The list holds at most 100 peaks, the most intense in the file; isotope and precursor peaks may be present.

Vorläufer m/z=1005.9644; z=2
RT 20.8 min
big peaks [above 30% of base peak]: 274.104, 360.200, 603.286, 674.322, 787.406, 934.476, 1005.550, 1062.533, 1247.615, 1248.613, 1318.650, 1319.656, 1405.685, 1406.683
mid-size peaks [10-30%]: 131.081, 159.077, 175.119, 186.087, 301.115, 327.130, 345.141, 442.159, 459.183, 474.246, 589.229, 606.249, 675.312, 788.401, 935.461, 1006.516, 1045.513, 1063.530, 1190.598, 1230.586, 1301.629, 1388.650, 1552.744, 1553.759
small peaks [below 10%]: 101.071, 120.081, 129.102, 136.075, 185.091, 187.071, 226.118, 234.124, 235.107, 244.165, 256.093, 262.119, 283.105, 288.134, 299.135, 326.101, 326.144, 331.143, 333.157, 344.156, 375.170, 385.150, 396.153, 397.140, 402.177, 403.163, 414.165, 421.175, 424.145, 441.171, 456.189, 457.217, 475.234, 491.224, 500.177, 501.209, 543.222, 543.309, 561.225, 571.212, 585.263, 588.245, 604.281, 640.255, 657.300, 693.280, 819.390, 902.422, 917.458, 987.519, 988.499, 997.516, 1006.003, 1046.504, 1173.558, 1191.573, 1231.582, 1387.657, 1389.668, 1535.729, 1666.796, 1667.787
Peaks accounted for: 175.12 y1 +R, 360.20 y3 +GQ, 474.25 y4 +N, 603.29 y5 +E, 674.32 y6 +A, 787.41 y7 +L, 934.48 y8 +F, 1062.53 y9 +Q, 1190.60 y10 +Q, 1247.62 y11 +G, 1318.65 y12 +A, 1405.69 y13 +S, 1552.74 y14 +F, 1666.80 y15 +N, 159.08 b2 +SA, 274.10 b3 +D, 345.14 b4 +A, 459.18 b5 +N, 606.25 b6 +F, 693.28 b7 +S, 457.22 y4-NH3, 657.30 y6-NH3, 917.46 y8-NH3, 1045.51 y9-NH3, 1173.56 y10-NH3, 1230.59 y11-NH3, 1301.63 y12-NH3, 1388.65 y13-NH3, 1535.73 y14-NH3, 256.09 b3-H2O, 327.13 b4-H2O, 441.17 b5-H2O, 442.16 b5-NH3, 588.25 b6-H2O, 589.23 b6-NH3, 131.08 a2, 186.09 AN internal, 187.07 AD internal, 234.12 NF-CO internal, 235.11 FS internal, 262.12 NF internal, 301.12 DAN internal, 333.16 ANF internal, 344.16 SAGQ internal, 101.07 imm Q, 120.08 imm F, 1063.53 y9+i, 1231.58 y11-NH3+i, 1248.61 y11+i, 1319.66 y12+i, 1406.68 y13+i, 1553.76 y14+i, 1667.79 y15+i
Putative peptide: SADANFSAGQQFLAENGQR
Conf.: very high, 99%
PTMs: none
Theoretical neutral mass: 2009.9191 Da
Cleavages seen: 16 of 18
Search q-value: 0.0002
Source protein: Peptidyl-prolyl cis-trans isomerase (VC_A0661, Q9KLT0)
Location: 27-45
Taxon: Vibrio cholerae

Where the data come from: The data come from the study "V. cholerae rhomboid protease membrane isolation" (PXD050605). The sample was sourced from Vibrio cholerae O1 biovar El Tor str. N16961. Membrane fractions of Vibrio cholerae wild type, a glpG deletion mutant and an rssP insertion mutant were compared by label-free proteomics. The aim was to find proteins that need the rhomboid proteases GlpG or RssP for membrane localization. Cells lysed by French Press, membranes pelleted by ultracentrifugation, SDS-PAGE gel cut into 10 bands, in-gel trypsin digestion, nanoLC-MS/MS on Orbitrap Fusion Lumos, data-dependent acquisition. Sample details: strain: N16961; material: membrane fraction; fraction: gel band 10. The proteins underwent trypsin digestion. Analysis was carried out on Orbitrap Fusion Lumos.